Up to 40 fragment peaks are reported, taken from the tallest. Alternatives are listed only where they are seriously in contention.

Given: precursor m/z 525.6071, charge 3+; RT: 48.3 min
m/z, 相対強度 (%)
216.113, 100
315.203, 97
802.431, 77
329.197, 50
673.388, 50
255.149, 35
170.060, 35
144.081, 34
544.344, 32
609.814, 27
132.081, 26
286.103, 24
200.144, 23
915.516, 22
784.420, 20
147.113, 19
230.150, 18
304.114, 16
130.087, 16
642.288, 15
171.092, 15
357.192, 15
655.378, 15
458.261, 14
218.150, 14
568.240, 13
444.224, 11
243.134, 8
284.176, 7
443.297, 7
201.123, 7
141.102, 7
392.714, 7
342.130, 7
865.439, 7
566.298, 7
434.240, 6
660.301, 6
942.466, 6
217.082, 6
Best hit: (+57.02)-WLSSEIEETKPAK
Confidence: 0.75
Also possible: -
Precursor neutral mass: 1573.799 Da
Assignments: 130.087 (y1-NH3) | 147.113 (y1) | 201.123 (y2-NH3) | 216.113 (a1) | 217.082 (internal-SE) | 218.150 (y2) | 230.150 (internal-TK) | 243.134 (internal-EI) | 286.103 (internal-SSE-H2O) | 304.114 (internal-SSE) | 315.203 (y3) | 329.197 (a2) | 357.192 (b2) | 392.714 (y7-H2O^2) | 443.297 (y4) | 444.224 (b3) | 458.261 (y8^2) | 544.344 (y5) | 566.298 (y10^2) | 609.814 (y11^2) | 642.288 (b5-H2O) | 655.378 (y6-H2O) | 660.301 (b5) | 673.388 (y6) | 784.420 (y7-H2O) | 802.431 (y7) | 915.516 (y8)

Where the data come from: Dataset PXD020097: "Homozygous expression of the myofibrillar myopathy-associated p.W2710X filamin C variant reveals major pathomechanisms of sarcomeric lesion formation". Source species: Mus musculus. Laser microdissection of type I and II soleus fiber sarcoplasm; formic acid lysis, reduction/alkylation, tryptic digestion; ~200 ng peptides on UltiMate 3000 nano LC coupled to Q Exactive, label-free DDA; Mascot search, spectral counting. Conditions of this sample: material: soleus muscle fiber sarcoplasm, laser-microdissected; extract: tryptic digest. Protein cleavage by trypsin. Data were collected on Q Exactive.